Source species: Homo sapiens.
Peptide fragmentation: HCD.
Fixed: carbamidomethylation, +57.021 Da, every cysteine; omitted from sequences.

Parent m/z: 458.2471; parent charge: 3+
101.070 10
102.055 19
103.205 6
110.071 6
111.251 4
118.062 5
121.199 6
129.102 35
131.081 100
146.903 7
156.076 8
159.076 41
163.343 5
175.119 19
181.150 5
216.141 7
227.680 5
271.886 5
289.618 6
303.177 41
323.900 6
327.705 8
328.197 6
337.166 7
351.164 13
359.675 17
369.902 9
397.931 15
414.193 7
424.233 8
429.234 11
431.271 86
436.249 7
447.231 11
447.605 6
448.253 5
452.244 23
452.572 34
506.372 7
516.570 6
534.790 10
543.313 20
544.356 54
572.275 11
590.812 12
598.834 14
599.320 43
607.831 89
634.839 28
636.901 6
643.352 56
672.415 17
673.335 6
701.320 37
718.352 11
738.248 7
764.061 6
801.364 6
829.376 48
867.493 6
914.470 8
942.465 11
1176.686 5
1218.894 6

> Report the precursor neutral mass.
Neutral mass = 3 × (m/z − 1.00728) = 1371.719 Da.

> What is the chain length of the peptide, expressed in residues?
11 residues in total.

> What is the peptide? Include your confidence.
1. SAERQEQIKQR	almost certain, 99%

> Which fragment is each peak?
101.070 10 imm(Q)
102.055 19 imm(E)
103.205 6 none
110.071 6 none
111.251 4 none
118.062 5 none
121.199 6 none
129.102 35 none
131.081 100 a2
146.903 7 none
156.076 8 none
159.076 41 b2
163.343 5 none
175.119 19 y1
181.150 5 none
216.141 7 y3(2+)
227.680 5 none
271.886 5 none
289.618 6 none
303.177 41 y2
323.900 6 none
327.705 8 none
328.197 6 y5-NH3(2+)
337.166 7 none
351.164 13 b6(2+)
359.675 17 none
369.902 9 none
397.931 15 none
414.193 7 none
424.233 8 none
429.234 11 y10(3+)
431.271 86 y3
436.249 7 none
447.231 11 none
447.605 6 none
448.253 5 none
452.244 23 precursor-H2O(3+)
452.572 34 precursor-NH3(3+)
506.372 7 none
516.570 6 none
534.790 10 none
543.313 20 y8(2+)
544.356 54 y4
572.275 11 b5
590.812 12 b10-H2O(2+)
598.834 14 y9-H2O(2+)
599.320 43 y9-NH3(2+)
607.831 89 y9(2+)
634.839 28 y10-NH3(2+)
636.901 6 none
643.352 56 y10(2+)
672.415 17 y5
673.335 6 none
701.320 37 b6
718.352 11 none
738.248 7 none
764.061 6 none
801.364 6 none
829.376 48 b7
867.493 6 none
914.470 8 a8
942.465 11 b8
1176.686 5 none
1218.894 6 none